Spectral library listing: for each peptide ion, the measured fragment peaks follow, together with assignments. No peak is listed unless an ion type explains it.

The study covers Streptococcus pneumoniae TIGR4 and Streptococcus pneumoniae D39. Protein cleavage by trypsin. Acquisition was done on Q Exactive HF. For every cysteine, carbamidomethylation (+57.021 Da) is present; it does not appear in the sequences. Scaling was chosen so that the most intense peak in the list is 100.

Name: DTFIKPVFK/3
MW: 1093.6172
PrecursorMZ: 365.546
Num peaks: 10
84.081 50 K-NH3 immonium
86.097 46 L/I immonium
88.040 16 a1
120.081 98 F immonium
129.102 100 y1-H2O
147.113 17 y1
189.085 31 a2
197.128 18 y3++
294.182 39 y2
490.302 38 y4
Estimated confidence: confident, 99%

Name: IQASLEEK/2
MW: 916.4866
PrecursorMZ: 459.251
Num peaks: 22
84.081 4 K-NH3 immonium
86.097 100 L/I immonium
129.102 7 y1-H2O
130.085 3 y1-NH3
147.112 8 y1
173.128 3 int. SL-CO
200.100 3 int. QA
201.124 2 int. SL
225.123 10 b2-NH3
242.151 11 b2
258.145 13 y2-H2O
259.089 3 int. EE
276.153 13 y2
383.192 4 b4-NH3
387.186 10 y3-H2O
393.699 6 y7-H2O++
401.198 3 int. ASLE
405.195 8 y3
518.281 4 y4
605.320 3 y5
676.346 12 y6
787.369 2 y7-NH3
Estimated confidence: confident, 99%